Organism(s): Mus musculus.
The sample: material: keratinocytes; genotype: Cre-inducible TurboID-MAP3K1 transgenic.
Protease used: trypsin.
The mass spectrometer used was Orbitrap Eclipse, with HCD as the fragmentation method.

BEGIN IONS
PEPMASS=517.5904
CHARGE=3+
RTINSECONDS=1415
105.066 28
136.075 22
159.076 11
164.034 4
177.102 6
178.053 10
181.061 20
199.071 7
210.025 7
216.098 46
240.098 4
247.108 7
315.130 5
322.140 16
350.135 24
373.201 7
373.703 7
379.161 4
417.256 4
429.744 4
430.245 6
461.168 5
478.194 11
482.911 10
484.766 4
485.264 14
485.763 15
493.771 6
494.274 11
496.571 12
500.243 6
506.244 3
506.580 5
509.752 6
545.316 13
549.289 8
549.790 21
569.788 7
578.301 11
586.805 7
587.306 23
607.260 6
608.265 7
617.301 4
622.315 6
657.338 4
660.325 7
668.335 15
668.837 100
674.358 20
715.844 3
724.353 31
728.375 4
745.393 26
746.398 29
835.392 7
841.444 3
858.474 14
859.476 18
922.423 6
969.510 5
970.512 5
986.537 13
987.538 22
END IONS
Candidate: SQYE(cam)QLAEQNRK (probable, 90%)
Chemical formula: C64H103N21O24
Monoisotopic mass: 1549.7485 Da
Share of listed intensity explained: 33%
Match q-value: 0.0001
Protein's organism: Homo sapiens
Order not shown by the fragments: S1-Q2, N10-K12
Ion assignments:
216.10: b2
745.39: y6
136.08: imm. Y
674.36: y5
485.76: y8-NH3^2 13C
668.34: y10^2
485.26: y8-NH3^2
858.47: y7
986.54: y8
545.32: y4
478.19: internal QYE(cam)
586.81: y9^2
199.07: b2-NH3
373.20: y6^2
493.77: y8^2
970.51: y8-NH3 13C
969.51: y8-NH3
379.16: b3
417.26: y3
484.77: y8-H2O^2
429.74: y7^2
728.38: y6-NH3
841.44: y7-NH3